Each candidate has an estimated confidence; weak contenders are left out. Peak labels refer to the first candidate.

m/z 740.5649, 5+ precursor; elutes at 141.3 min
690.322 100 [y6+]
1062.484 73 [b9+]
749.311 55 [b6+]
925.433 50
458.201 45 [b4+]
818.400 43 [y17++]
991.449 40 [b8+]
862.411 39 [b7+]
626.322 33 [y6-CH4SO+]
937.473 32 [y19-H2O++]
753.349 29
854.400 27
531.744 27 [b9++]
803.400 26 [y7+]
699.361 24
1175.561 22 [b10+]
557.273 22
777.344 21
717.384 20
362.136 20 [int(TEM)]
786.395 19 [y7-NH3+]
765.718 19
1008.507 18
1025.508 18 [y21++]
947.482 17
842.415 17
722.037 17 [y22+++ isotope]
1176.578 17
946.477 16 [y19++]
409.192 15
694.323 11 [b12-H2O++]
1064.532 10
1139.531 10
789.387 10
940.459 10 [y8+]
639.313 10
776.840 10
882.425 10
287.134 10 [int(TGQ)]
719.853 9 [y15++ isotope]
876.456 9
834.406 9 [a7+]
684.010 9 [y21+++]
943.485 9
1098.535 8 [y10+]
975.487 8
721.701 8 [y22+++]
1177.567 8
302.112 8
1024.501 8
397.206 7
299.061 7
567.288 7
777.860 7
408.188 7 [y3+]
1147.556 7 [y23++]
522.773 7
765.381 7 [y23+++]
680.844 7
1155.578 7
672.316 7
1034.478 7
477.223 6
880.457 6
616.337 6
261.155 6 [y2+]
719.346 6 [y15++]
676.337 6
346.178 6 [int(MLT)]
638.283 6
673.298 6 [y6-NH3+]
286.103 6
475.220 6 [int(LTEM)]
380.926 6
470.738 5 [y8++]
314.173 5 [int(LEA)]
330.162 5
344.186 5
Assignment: GDREYQLEALTEMLTGQKPTGPGGAASHLPNAM[Oxidation]NK
ID confidence: high
Alternative assignments: nothing close
Monoisotopic mass: 3697.7828 Da
Mass error: +1.4 ppm
Intensity explained: 59%
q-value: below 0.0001
From protein: Protein transport protein SEC23 (SEC23, P15303)
Protein's organism: Saccharomyces cerevisiae

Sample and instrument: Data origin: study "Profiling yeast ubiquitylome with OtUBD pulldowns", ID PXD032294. Derived from Saccharomyces cerevisiae. Sample conditions: material: whole cell lysate, affinity pulldown eluate; medium: YPD; time: mid-exponential phase. Proteins were cut into peptides with trypsin. Instrument = Q Exactive.